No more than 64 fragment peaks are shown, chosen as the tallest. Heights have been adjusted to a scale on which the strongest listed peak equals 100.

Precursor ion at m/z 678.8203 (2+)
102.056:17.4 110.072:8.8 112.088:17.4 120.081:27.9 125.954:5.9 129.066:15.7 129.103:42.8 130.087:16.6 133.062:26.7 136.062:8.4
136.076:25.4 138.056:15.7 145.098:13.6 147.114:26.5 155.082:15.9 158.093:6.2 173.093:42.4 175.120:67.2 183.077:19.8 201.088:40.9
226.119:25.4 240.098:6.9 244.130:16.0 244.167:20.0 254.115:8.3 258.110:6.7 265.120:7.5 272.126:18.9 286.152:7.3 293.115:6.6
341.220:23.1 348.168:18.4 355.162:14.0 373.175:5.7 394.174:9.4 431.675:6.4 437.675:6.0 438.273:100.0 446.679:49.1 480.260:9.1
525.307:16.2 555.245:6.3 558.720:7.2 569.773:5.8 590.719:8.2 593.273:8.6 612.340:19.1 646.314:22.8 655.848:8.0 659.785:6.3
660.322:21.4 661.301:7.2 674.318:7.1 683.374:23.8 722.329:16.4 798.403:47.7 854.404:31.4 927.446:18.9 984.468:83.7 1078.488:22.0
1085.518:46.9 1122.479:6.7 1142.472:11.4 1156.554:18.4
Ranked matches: {"EAATGEDASSPPPK": "very high, 99%"}
Elemental formula: C56H89N15O24 | Share of listed intensity explained: 53% | Cleavages seen: 12 of 13 | Measured neutral mass: 1355.626 Da | Order not fixed by the main ion series: E1-A2
Assigned peaks:
  102.06 a1
  129.10 y1-H2O
  130.09 y1-NH3
  147.11 y1
  173.09 a2
  183.08 b2-H2O
  201.09 b2
  244.13 a3
  244.17 y2
  254.12 b3-H2O
  272.13 b3
  341.22 y3
  355.16 b4-H2O
  373.18 b4
  438.27 y4
  525.31 y5
  569.77 y12-H2O++
  612.34 y6
  683.37 y7
  798.40 y8
  927.45 y9
  984.47 y10
  1085.52 y11
  1156.55 y12

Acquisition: Sample species: Homo sapiens. Experimental condition: material: saliva; clinical group: healthy; fraction: 4. Fragmentation | HCD.